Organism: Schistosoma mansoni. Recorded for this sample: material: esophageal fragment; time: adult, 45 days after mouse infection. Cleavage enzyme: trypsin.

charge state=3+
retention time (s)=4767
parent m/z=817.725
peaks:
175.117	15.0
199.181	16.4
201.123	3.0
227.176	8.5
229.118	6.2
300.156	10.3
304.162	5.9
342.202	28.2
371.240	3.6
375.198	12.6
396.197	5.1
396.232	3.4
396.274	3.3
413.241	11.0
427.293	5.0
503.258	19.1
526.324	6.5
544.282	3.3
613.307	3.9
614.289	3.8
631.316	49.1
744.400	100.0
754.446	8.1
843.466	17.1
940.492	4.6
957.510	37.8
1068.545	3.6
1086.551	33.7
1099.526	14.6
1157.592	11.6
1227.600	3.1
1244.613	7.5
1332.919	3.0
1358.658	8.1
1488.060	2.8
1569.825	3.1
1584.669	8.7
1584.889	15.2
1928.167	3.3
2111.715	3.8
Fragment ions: {"y1 +R": 175.12, "y2 +E": 304.16, "y3 +A": 375.20, "y4 +Q": 503.26, "y5 +Q": 631.32, "y6 +I": 744.40, "y7 +V": 843.47, "y8 +N": 957.51, "y9 +E": 1086.55, "y10 +A": 1157.59, "y11 +S": 1244.61, "y12 +N": 1358.66, "b2 +LL": 227.18, "b3 +D": 342.20, "b5 +LA": 526.32, "y5-H2O": 613.31, "y5-NH3": 614.29, "y8-NH3": 940.49, "y9-H2O": 1068.55, "y11-NH3": 1227.60, "a2": 199.18, "internal LD-CO": 201.12, "internal LD": 229.12, "internal DLA": 300.16, "internal LDLA": 413.24}
Peptide call: LLDLAMEC[+57.0215]FNSAENVIQQAER
Posterior probability: 0.98
Residues whose order the peaks leave open: L4-A5, M6-F9